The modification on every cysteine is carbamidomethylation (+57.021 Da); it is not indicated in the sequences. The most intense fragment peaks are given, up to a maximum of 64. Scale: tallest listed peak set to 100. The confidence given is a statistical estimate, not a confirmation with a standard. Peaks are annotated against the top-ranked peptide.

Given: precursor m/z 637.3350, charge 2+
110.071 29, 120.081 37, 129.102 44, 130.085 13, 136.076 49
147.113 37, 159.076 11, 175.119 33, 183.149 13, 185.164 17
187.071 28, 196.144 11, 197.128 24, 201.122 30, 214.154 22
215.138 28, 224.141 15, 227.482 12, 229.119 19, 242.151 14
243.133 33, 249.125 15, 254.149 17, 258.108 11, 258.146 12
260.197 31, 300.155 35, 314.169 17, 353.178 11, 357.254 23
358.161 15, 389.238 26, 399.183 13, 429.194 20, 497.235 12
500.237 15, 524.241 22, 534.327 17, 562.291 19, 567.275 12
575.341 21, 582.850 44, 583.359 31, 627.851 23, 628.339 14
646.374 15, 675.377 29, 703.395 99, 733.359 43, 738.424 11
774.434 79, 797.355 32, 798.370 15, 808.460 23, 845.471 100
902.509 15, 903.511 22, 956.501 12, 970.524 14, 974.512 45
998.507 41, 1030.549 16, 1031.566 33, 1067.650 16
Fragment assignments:
147.113  y1
260.197  y2
389.238  y3
774.434  y6
974.512  y8
187.071  b2
300.155  b3
500.237  b5
129.102  y1-H2O
130.085  y1-NH3
956.501  y8-H2O
353.178  b4-H2O
159.076  a2
314.169  int. EIA
Peptide matches: {"GEIAEKQEEIK": "85%", "GEIEAKQEEIK": "10%"}
Two adjacent residues could be the other way round.
Molecular formula: C54H92N14O21 | Calculated mass: 1272.6561 Da | Error: -0.5 ppm | Explained intensity: 25% | Cleavages seen: 6 of 10 | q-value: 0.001 | Species: Bos taurus

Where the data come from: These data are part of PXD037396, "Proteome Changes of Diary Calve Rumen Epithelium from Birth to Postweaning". Species sampled: Bos taurus. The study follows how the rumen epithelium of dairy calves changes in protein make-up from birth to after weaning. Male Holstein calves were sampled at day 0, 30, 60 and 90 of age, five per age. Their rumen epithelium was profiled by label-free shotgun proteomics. Experimental condition: strain: Holstein; material: rumen epithelium. Protein cleavage by trypsin. Data were collected with HCD fragmentation on Q Exactive HF.